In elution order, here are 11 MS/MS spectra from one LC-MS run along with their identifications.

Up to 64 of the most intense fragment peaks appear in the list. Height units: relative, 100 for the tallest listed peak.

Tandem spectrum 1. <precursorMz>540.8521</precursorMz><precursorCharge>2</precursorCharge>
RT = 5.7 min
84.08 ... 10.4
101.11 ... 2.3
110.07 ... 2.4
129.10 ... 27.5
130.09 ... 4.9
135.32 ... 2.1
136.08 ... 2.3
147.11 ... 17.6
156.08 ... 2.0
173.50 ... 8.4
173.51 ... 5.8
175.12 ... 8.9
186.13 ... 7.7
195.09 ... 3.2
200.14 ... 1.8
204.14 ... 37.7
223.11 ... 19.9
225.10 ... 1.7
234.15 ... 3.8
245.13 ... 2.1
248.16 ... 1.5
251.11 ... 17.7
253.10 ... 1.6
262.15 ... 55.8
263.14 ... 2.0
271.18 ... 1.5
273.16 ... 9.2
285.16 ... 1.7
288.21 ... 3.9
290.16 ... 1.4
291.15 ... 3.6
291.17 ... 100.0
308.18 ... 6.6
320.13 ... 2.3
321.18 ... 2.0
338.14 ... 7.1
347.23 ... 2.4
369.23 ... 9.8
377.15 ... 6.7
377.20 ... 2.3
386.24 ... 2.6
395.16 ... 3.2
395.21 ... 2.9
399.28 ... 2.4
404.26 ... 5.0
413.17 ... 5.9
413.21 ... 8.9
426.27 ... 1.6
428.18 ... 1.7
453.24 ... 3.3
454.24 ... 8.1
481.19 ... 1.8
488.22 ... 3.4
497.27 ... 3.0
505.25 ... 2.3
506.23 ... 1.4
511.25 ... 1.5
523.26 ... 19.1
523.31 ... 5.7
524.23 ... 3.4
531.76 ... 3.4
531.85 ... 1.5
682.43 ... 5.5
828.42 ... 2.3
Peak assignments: 147.11 = y1, 386.24 = y4, 682.43 = y7, 200.14 = b2, 271.18 = b3, 399.28 = b4, 129.10 = y1-H2O, 130.09 = y1-NH3, 101.11 = a1, 531.85 = prec-H2O²⁺, 84.08 = imm K-NH3
Proposed sequence: KAAKPAKPAAK (fairly high, 90%)
Mods: none
Elemental formula: C49H89N15O12

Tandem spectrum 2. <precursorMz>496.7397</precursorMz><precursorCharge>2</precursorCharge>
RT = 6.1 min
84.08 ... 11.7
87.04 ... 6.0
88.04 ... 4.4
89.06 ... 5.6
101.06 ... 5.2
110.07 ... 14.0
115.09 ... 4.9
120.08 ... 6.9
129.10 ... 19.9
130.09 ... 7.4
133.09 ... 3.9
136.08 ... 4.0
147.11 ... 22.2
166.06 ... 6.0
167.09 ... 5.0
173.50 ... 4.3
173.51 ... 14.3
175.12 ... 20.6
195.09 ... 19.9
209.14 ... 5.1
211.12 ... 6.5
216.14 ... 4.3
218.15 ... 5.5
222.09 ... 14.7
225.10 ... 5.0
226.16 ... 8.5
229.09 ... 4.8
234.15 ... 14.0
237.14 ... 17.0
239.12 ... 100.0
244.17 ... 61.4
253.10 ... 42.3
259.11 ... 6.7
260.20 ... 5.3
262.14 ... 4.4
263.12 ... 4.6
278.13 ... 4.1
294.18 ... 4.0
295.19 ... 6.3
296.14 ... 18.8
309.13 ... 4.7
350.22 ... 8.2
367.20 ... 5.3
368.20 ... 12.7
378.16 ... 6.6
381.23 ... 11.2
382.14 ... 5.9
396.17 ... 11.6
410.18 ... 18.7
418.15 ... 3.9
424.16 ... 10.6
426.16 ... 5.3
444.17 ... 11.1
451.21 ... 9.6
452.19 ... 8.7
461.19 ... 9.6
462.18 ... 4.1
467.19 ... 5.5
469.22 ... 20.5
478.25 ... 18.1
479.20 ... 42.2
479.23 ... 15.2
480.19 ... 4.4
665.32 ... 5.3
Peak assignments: 147.11 = y1, 262.14 = y2, 665.32 = y6, 229.09 = b2, 129.10 = y1-H2O, 130.09 = y1-NH3, 84.08 = imm K-NH3, 88.04 = imm D
Proposed sequence: NNVNTTSDK (fairly high, 90%)
Mods: none
Elemental formula: C38H65N13O18

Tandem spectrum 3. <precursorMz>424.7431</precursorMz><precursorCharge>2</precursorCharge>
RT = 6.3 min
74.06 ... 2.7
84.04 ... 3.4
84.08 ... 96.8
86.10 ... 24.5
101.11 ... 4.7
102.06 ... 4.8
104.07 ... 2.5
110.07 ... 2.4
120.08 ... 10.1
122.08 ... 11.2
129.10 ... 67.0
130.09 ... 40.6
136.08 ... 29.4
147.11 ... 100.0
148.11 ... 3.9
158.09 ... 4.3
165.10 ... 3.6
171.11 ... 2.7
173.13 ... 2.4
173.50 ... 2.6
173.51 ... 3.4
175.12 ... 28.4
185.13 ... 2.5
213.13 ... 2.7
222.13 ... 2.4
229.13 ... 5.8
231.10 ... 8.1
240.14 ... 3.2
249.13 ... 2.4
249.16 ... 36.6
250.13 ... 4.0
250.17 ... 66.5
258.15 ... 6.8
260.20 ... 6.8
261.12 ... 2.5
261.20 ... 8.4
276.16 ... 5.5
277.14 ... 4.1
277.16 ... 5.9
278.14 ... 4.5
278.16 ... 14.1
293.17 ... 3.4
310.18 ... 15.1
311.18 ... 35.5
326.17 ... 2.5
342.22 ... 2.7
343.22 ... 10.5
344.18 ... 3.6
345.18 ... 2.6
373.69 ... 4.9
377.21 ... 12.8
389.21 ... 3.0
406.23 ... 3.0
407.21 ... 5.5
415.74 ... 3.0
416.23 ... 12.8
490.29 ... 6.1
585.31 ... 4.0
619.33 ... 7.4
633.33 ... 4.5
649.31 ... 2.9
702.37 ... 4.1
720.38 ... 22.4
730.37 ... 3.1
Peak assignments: 147.11 = y1, 276.16 = y2, 377.21 = y3, 490.29 = y4, 619.33 = y5, 720.38 = y6, 702.37 = b6, 129.10 = y1-H2O, 130.09 = y1-NH3, 258.15 = y2-H2O, 213.13 = b2-NH3, 278.16 = b5-H2O²⁺, 101.11 = a1, 415.74 = prec-H2O²⁺, 416.23 = prec-NH3²⁺, 326.17 = internal TEI-H2O, 344.18 = internal TEI, 74.06 = imm T, 84.04 = imm E-H2O, 84.08 = imm K-NH3, 86.10 = imm L/I, 102.06 = imm E
Proposed sequence: KTEITEK (high, 99%)
Mods: none
Elemental formula: C36H65N9O14

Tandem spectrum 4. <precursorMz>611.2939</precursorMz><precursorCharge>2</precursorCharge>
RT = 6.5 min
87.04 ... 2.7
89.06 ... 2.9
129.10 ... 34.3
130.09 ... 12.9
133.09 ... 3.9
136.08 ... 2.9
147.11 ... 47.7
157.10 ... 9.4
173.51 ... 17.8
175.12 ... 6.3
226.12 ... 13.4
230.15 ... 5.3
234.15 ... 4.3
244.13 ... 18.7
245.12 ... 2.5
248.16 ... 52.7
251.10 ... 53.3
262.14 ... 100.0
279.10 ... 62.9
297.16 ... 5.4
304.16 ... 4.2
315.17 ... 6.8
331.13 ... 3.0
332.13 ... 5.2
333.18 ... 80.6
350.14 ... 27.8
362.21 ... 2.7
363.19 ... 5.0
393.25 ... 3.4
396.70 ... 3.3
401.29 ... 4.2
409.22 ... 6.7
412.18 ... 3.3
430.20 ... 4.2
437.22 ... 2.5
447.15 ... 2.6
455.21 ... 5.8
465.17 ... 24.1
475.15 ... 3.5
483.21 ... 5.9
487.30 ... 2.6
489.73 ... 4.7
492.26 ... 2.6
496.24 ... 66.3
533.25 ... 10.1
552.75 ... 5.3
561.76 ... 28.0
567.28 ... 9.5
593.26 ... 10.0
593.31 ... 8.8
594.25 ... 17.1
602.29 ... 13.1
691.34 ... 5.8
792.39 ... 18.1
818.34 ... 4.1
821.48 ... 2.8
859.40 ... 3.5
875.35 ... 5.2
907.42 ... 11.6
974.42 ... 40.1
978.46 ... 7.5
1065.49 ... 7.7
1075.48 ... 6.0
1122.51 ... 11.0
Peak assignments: 147.11 = y1, 248.16 = y2, 363.19 = y3, 691.34 = y6, 792.39 = y7, 396.70 = y7²⁺, 907.42 = y8, 978.46 = y9, 489.73 = y9²⁺, 1065.49 = y10, 533.25 = y10²⁺, 1122.51 = y11, 561.76 = y11²⁺, 157.10 = b2, 244.13 = b3, 315.17 = b4, 430.20 = b5, 859.40 = b9, 974.42 = b10, 1075.48 = b11, 130.09 = y1-NH3, 230.15 = y2-H2O, 552.75 = y11-H2O²⁺, 226.12 = b3-H2O, 297.16 = b4-H2O, 412.18 = b5-H2O, 129.10 = a2, 602.29 = prec-H2O²⁺, 331.13 = internal GSAD
Proposed sequence: VGSADTGRDDTK (high, 99%)
Mods: none
Elemental formula: C47H80N16O22

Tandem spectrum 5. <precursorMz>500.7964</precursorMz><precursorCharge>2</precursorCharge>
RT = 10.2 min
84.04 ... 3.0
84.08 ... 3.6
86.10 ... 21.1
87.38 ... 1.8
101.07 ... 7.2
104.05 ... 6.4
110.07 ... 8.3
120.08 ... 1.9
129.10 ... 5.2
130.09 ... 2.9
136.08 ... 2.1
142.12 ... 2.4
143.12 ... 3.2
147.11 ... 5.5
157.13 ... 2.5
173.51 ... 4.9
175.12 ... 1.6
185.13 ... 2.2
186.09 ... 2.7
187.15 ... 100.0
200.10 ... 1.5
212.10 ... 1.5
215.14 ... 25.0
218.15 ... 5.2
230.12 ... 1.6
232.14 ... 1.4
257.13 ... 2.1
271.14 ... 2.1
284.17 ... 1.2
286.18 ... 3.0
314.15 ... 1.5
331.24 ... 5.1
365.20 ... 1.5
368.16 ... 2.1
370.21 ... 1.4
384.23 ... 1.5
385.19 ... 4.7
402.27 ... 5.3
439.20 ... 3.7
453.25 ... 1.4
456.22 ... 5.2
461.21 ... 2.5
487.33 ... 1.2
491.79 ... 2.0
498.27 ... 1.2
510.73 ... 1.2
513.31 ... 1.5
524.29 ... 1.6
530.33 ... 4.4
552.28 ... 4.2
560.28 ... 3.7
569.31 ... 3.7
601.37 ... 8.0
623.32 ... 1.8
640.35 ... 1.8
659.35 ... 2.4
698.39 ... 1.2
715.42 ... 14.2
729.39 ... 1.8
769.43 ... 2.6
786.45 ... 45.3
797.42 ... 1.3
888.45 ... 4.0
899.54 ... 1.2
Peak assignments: 147.11 = y1, 218.15 = y2, 331.24 = y3, 402.27 = y4, 530.33 = y5, 601.37 = y6, 715.42 = y7, 786.45 = y8, 899.54 = y9, 215.14 = b2, 286.18 = b3, 129.10 = y1-H2O, 130.09 = y1-NH3, 513.31 = y5-NH3, 698.39 = y7-NH3, 769.43 = y8-NH3, 453.25 = b5-H2O, 187.15 = a2, 491.79 = prec-H2O²⁺, 157.13 = internal LA-CO, 185.13 = internal LA, 186.09 = internal AN, 200.10 = internal AQ, 257.13 = internal ANA, 271.14 = internal AQA, 314.15 = internal NAQ, 370.21 = internal LANA, 384.23 = internal AQAL, 385.19 = internal ANAQ, 84.04 = imm Q-NH3, 84.08 = imm K-NH3, 86.10 = imm L/I, 101.07 = imm Q
Proposed sequence: TLANAQALAK (fairly high, 90%)
Mods: none
Elemental formula: C43H77N13O14

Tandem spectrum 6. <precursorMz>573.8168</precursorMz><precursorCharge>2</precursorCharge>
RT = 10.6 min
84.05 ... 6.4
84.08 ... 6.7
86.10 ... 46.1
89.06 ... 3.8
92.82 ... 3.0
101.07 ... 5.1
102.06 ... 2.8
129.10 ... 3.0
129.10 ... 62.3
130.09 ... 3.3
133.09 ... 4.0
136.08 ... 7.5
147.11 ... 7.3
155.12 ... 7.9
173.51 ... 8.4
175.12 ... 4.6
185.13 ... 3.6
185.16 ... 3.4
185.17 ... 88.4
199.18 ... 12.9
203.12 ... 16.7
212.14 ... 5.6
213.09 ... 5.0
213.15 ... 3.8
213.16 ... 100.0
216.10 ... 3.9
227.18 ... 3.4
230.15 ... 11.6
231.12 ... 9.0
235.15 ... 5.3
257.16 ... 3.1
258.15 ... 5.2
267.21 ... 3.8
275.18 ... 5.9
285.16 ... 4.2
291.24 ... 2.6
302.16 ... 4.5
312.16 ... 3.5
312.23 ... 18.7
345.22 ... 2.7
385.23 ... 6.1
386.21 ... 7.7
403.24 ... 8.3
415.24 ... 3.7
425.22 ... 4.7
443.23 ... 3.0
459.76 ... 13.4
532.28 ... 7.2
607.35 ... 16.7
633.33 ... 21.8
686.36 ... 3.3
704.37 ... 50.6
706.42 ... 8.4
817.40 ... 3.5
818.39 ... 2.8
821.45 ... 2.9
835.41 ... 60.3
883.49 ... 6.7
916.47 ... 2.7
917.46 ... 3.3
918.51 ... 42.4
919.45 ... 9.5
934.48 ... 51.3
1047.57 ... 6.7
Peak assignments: 147.11 = y1, 275.18 = y2, 403.24 = y3, 532.28 = y4, 633.33 = y5, 704.37 = y6, 835.41 = y7, 934.48 = y8, 1047.57 = y9, 213.16 = b2, 312.23 = b3, 129.10 = y1-H2O, 130.09 = y1-NH3, 257.16 = y2-H2O, 258.15 = y2-NH3, 385.23 = y3-H2O, 386.21 = y3-NH3, 686.36 = y6-H2O, 817.40 = y7-H2O, 818.39 = y7-NH3, 916.47 = y8-H2O, 917.46 = y8-NH3, 185.17 = a2, 203.12 = internal VM-CO, 231.12 = internal VM, 302.16 = internal VMA, 415.24 = internal LVMA, 84.05 = imm E-H2O, 84.08 = imm K-NH3, 86.10 = imm L/I, 101.07 = imm Q, 102.06 = imm E
Proposed sequence: VLVMATEQQK (high, 99%)
Mods: none
Elemental formula: C49H87N13O16S

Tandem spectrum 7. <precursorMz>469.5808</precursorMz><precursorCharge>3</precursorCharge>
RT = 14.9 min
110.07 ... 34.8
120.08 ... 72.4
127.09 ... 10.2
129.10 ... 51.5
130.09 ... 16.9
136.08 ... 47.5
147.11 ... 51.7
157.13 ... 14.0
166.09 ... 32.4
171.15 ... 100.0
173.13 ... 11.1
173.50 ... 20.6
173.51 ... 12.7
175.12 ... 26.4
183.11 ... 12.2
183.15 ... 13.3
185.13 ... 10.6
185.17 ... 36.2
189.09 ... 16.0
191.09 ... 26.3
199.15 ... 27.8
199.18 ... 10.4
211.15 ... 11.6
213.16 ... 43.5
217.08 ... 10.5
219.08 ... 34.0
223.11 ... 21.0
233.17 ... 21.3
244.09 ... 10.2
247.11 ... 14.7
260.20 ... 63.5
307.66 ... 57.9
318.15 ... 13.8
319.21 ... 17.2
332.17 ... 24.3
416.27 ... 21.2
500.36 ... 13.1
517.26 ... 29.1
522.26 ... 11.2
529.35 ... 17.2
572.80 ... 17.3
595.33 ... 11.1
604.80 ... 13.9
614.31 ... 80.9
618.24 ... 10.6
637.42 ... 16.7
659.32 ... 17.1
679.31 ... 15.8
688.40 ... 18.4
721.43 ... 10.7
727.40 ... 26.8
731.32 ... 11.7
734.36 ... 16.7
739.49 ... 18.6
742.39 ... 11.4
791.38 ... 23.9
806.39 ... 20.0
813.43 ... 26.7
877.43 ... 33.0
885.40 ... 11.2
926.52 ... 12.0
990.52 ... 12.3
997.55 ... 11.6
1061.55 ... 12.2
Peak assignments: 147.11 = y1, 260.20 = y2, 522.26 = y4, 659.32 = y5, 806.39 = y6, 877.43 = y7, 990.52 = y8, 1061.55 = y9, 604.80 = y10²⁺, 199.15 = b2, 129.10 = y1-H2O, 130.09 = y1-NH3, 595.33 = y5-CH4SO, 742.39 = y6-CH4SO, 813.43 = y7-CH4SO, 926.52 = y8-CH4SO, 997.55 = y9-CH4SO, 572.80 = y10-CH4SO²⁺, 171.15 = a2, 318.15 = internal VM(ox)A, 332.17 = internal M(ox)AL, 110.07 = imm H, 120.08 = imm F
Proposed sequence: VVM(ox)ALAFHM(ox)DIK (high, 99%)
Mods: oxidation on M3 and oxidation on M9
Elemental formula: C63H103N15O17S2

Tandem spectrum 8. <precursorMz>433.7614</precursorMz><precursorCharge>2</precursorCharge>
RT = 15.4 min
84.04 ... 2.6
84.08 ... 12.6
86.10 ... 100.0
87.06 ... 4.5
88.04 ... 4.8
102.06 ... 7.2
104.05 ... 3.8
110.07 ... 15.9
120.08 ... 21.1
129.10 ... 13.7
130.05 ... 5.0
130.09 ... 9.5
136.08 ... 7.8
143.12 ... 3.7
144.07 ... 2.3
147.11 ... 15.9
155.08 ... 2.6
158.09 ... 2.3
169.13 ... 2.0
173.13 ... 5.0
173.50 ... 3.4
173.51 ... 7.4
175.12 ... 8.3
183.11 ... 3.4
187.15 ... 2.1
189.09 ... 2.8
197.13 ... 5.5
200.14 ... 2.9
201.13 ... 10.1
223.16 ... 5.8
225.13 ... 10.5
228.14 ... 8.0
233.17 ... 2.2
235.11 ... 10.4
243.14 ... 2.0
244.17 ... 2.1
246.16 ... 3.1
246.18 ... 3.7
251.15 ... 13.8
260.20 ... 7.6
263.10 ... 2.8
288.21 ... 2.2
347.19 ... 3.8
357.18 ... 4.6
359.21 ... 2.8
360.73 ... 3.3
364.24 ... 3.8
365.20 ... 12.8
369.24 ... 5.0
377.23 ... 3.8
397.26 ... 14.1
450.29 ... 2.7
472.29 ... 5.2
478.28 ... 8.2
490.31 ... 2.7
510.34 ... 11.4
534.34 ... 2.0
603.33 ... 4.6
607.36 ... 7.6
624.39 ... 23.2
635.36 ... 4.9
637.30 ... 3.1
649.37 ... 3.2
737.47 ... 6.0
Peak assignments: 147.11 = y1, 260.20 = y2, 397.26 = y3, 510.34 = y4, 624.39 = y5, 737.47 = y6, 369.24 = y6²⁺, 130.05 = b1, 243.14 = b2, 357.18 = b3, 129.10 = y1-H2O, 130.09 = y1-NH3, 607.36 = y5-NH3, 360.73 = y6-NH3²⁺, 225.13 = b2-H2O, 102.06 = a1, 200.14 = internal LN-CO, 223.16 = internal IH-CO, 228.14 = internal LN, 251.15 = internal IH, 364.24 = internal IHI, 365.20 = internal NIH, 478.28 = internal LNIH, 84.08 = imm K-NH3, 86.10 = imm L/I, 87.06 = imm N, 110.07 = imm H
Proposed sequence: (ac)-SLNIHIK (high, 99%)
Mods: acetylation on the N-terminus
Elemental formula: C39H67N11O11

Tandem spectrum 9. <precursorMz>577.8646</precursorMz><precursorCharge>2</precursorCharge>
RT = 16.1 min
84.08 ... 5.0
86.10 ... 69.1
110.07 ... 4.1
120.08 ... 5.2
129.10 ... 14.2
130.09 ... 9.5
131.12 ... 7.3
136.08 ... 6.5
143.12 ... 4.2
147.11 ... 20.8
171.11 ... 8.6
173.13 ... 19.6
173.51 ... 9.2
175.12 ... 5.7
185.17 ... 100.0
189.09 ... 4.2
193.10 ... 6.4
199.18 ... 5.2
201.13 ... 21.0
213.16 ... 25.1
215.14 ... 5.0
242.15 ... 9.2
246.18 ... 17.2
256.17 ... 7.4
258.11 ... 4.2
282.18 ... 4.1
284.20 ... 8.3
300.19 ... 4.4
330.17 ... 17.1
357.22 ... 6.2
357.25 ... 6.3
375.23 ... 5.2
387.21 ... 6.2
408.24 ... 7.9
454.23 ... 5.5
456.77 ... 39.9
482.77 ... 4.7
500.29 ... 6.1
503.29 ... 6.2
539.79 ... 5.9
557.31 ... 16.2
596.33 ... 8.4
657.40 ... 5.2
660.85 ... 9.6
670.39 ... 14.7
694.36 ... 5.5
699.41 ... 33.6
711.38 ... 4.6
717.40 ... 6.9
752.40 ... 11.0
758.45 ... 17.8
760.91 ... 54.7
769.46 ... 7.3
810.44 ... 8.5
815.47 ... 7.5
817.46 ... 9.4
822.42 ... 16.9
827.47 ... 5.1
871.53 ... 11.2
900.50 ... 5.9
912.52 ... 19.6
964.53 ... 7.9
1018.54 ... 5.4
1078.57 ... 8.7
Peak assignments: 147.11 = y1, 357.25 = y3, 657.40 = y6, 758.45 = y7, 871.53 = y8, 171.11 = b2, 284.20 = b3, 129.10 = y1-H2O, 130.09 = y1-NH3, 143.12 = a2, 84.08 = imm K-NH3, 86.10 = imm L/I
Proposed sequence: VAIITAQTPLK (high, 99%)
Mods: none
Elemental formula: C53H95N13O15

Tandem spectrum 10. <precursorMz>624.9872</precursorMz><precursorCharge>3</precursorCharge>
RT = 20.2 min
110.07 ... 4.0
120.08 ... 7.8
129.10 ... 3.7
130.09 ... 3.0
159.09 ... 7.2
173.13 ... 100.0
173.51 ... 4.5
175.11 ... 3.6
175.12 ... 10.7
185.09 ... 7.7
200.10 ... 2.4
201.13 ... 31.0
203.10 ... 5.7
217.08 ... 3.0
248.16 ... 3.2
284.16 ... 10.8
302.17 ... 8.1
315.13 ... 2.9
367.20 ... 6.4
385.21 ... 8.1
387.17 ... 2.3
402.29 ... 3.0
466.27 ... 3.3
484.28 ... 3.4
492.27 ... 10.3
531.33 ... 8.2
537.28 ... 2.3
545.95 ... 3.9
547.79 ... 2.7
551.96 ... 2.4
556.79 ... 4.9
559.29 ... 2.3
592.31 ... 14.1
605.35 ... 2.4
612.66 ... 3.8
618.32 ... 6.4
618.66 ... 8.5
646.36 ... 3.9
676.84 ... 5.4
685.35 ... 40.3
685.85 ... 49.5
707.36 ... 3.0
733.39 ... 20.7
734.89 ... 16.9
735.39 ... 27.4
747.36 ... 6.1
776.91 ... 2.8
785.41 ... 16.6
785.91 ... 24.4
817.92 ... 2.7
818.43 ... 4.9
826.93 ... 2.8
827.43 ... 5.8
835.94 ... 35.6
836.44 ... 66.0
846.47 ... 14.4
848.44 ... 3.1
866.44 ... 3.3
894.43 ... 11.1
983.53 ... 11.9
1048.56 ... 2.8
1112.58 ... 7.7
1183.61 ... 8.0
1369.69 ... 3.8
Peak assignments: 747.36 = y6, 894.43 = y7, 185.09 = b2, 605.35 = b6, 866.44 = b9, 1369.69 = b13, 685.35 = b13²⁺, 129.10 = y1-H2O, 130.09 = y1-NH3, 835.94 = y15-H2O²⁺, 848.44 = b9-H2O, 110.07 = imm H, 120.08 = imm F, 685.85 = b13²⁺ M+1, 836.44 = y15-H2O²⁺ M+1
Proposed sequence: SPGHLISSSLFENDIEK (fairly high, 90%)
Mods: none
Elemental formula: C82H129N21O29

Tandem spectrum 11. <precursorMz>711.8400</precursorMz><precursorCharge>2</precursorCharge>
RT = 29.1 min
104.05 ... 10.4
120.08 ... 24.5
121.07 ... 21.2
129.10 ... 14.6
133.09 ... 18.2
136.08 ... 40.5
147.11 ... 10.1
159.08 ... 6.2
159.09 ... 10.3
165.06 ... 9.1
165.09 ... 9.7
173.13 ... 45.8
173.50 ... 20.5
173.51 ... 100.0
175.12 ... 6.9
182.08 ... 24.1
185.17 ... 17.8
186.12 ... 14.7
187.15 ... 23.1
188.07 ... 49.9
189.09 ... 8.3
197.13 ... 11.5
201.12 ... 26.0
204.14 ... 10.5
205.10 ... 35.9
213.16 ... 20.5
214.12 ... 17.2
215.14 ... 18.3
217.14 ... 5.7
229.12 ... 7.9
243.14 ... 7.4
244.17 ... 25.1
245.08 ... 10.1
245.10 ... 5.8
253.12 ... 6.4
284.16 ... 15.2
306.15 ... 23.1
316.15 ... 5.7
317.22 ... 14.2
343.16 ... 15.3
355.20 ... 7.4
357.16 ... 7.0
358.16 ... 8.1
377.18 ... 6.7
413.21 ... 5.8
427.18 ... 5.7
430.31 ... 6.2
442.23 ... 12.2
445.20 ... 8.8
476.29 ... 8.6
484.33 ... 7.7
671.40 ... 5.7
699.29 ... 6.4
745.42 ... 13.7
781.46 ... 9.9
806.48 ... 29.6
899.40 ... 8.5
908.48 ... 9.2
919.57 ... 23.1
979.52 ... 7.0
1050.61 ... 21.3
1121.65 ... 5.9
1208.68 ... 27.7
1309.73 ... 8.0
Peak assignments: 205.10 = y1, 306.15 = y2, 201.12 = b2, 316.15 = b3, 445.20 = b4, 427.18 = b4-H2O, 899.40 = b8-H2O, 173.13 = a2, 159.09 = imm W
Proposed sequence: SIDELETEISTW (fairly high, 90%)
Mods: none
Elemental formula: C62H95N13O25

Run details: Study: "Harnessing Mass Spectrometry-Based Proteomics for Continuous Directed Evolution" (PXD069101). The sample was prepared from Saccharomyces cerevisiae. Sample details: method: nano C18 LC, Orbitrap Fusion DDA, label-free. Protease for the digest: trypsin. Spectra were acquired by HCD fragmentation.